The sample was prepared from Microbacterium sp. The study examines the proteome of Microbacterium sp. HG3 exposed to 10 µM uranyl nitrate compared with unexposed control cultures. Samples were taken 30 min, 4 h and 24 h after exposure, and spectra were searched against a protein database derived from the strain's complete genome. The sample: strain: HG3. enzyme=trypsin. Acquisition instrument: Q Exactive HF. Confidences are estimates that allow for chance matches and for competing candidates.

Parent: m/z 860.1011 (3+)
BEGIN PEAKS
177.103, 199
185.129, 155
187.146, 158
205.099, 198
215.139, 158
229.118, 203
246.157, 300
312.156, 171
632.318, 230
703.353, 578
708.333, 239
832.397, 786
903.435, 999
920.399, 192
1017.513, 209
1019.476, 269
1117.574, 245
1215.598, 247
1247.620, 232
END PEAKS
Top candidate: VVDAHDAPDVLTVETLAEAEAWAR, probability 90%
Calculated monoisotopic mass: 2577.2711 Da | Mass error: +4.0 ppm | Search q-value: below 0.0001
Ions assigned:
246.157  y2
632.318  y5
703.353  y6
832.397  y7
903.435  y8
1117.574  y10
708.333  b7
1019.476  b10
1215.598  b12-H2O
185.129  int LA
187.146  int LT-CO
215.139  int LT
229.118  int VE
312.156  int PDV